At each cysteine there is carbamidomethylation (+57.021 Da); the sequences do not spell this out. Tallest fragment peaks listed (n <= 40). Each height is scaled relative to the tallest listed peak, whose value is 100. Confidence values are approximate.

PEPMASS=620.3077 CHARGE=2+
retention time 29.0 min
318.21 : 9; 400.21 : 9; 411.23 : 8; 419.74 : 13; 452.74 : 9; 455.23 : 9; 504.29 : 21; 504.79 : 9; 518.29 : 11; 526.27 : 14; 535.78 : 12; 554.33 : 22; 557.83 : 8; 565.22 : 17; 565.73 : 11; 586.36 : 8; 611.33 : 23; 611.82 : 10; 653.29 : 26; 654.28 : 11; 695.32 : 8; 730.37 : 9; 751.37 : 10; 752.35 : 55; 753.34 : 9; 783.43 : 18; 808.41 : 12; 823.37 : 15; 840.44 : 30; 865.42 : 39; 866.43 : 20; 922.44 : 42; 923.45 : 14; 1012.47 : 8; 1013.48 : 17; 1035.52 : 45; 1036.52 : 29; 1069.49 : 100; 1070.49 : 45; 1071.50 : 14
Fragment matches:
y(2) +LW	318.21
y(4) +HV	554.33
y(6) +TQ	783.43
y(7) +G	840.44
y(9) +GD	1012.47
y(10) +G	1069.49
b(5)	400.21
b(9)	823.37
b(10) +V	922.44
b(11) +L	1035.52
b(11) 2+	518.29
precursor-H2O 2+	611.33
b(10) iso1	923.45
b(11) iso1	1036.52
y(10) iso1	1070.49
Sequence: GIGGDGTQHVLW
Reliability: firm
Also possible: none found
PTMs: none
Elemental formula: C55H82N16O17
Calculated mass: 1238.6044 Da
Precursor error: -2.9 ppm
Share of listed intensity explained: 53%
From protein: Platelet-activating factor acetylhydrolase IB subunit alpha1 (PAFAH1B3, Q15102)
Taxon: Homo sapiens

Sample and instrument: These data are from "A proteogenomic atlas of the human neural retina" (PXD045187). The specimen is from Homo sapiens. Experimental condition: material: neural retina; clinical group: healthy (no visual impairment). The sample was digested using chymotrypsin. MS used: timsTOF Pro 2. The fragment scans are low resolution (about ±0.5 m/z).